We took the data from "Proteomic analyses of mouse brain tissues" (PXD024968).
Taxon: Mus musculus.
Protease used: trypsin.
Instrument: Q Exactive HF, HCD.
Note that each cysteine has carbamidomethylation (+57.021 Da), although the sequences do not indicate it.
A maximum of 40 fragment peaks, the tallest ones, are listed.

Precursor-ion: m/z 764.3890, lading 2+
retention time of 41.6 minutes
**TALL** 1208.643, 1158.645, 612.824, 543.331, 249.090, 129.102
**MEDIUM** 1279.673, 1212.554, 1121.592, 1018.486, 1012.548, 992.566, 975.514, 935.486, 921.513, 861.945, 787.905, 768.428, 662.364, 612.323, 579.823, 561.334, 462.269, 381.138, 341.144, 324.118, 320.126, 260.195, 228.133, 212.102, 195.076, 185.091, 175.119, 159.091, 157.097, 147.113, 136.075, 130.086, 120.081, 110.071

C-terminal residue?
That is lysine (K).

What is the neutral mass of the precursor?
Result 1526.763 Da; calc: (m/z − 1.00728) × 2.

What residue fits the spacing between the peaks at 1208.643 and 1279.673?
The peaks are 71.030 apart, matching alanine (A) with residue mass 71.037.

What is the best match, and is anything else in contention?
M[Oxidation]TASEALQHPWLK
Match confidence: 90%

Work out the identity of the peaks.
ion	m/z
y1	147.113
y2	260.195
y4	543.331
y7	921.513
y8	992.566
y9	1121.592
y10	1208.643
y11	1279.673
b2	249.090
b3	320.126
y1-H2O	129.102
y1-NH3	130.086
b2-CH4SO	185.091
b10-CH4SO	1018.486
imm(H)	110.071
imm(W)	159.091

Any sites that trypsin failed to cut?
The peptide contains none.

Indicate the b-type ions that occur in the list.
b2 and b3.